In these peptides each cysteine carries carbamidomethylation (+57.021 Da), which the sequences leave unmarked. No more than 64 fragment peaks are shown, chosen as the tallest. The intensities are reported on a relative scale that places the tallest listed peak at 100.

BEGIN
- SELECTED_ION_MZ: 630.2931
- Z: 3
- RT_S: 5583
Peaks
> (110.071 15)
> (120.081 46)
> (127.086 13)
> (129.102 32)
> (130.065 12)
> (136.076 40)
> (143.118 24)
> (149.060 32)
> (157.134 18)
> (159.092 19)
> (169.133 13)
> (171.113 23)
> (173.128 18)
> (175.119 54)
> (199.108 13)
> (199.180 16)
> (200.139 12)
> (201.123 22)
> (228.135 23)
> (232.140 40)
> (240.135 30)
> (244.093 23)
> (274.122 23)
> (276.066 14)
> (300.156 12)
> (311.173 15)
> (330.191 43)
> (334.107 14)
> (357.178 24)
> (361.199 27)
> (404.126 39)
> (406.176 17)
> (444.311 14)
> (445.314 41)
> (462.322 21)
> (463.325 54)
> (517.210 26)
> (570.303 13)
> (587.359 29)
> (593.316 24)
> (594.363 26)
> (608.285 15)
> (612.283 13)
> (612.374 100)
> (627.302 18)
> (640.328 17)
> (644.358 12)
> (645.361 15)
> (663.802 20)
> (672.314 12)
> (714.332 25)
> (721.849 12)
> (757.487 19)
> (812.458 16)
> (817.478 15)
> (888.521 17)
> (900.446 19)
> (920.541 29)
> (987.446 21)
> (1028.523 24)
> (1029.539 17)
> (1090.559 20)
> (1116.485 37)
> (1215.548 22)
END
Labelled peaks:
- 110.071: imm. H
- 143.118: a2
- 159.092: imm. W
- 171.113: b2
- 175.119: y1
- 300.156: b3
- 334.107: GEM(ox) internal
- 357.178: QVE internal
- 361.199: y2
- 608.285: y9 2+
- 627.302: y4
- 663.802: y10-NH3 2+
- 672.314: y10 2+
- 714.332: y5
- 721.849: y11 2+
- 987.446: y7
- 1116.485: y8
- 1215.548: y9
Interpretation: LGEM(ox)VQVESWSHEWR (confidence 99%)
Mods: oxidation on M4 | Molecular formula: C83H121N23O26S | Matched intensity: 26% | Bonds covered: 11 of 14 | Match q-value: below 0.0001 | Protein: Possible dioxygenase (Rv3161c, O53311) | Residues the ladder does not order: L1-G2, S9-W10, H12-E13

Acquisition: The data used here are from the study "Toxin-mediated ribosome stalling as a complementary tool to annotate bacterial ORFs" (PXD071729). The sample material stems from Mycobacterium tuberculosis H37Rv. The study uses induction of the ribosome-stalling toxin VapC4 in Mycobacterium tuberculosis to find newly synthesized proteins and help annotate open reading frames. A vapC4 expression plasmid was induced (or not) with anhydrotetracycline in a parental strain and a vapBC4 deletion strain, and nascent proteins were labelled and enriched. The protease here was trypsin. The mass spectrometer was Orbitrap Eclipse.